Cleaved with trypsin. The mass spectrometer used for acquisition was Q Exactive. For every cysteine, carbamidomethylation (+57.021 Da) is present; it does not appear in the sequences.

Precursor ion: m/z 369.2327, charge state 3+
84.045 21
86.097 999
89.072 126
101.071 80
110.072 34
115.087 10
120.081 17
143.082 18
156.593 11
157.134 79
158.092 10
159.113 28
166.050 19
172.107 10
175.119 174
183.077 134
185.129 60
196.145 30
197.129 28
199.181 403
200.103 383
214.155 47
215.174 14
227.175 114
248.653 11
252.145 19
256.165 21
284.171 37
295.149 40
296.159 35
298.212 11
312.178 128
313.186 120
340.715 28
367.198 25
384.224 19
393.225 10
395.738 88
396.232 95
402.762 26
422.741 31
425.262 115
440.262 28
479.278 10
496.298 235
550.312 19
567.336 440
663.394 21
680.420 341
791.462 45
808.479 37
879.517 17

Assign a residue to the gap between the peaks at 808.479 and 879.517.
The observed gap, 71.038, agrees with the residue mass of alanine (A), 71.037.

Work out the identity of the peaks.
m/z 175.119: y1
m/z 312.178: y2
m/z 156.593: y2²⁺
m/z 425.262: y3
m/z 496.298: y4
m/z 248.653: y4²⁺
m/z 567.336: y5
m/z 284.171: y5²⁺
m/z 680.420: y6
m/z 340.715: y6²⁺
m/z 808.479: y7
m/z 879.517: y8
m/z 440.262: y8²⁺
m/z 227.175: b2
m/z 298.212: b3
m/z 158.092: y1-NH3
m/z 295.149: y2-NH3
m/z 479.278: y4-NH3
m/z 550.312: y5-NH3
m/z 663.394: y6-NH3
m/z 396.232: y7-NH3²⁺
m/z 199.181: a2
m/z 115.087: internal AA-CO
m/z 143.082: internal AA
m/z 157.134: internal LA-CO
m/z 172.107: internal AQ-CO
m/z 185.129: internal LA
m/z 200.103: internal AQ
m/z 256.165: internal IAA
m/z 313.186: internal LAQ
m/z 384.224: internal AQIA
m/z 393.225: internal AAIH
m/z 84.045: Imm-Q-NH3
m/z 86.097: Imm-L/I
m/z 101.071: Imm-Q
m/z 110.072: Imm-H

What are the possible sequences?
  LLAQIAAIHR (prob. 99%)

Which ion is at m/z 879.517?
It is y8 at m/z 879.517: the last 8 residues (AQIAAIHR), charge 1+.

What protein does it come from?
TIR domain-containing protein (FRAAL4720, Q0RGM6), residues 126 to 135.

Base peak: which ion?
For m/z 86.097, the assignment is Imm-L/I: the immonium ion of leucine or isoleucine.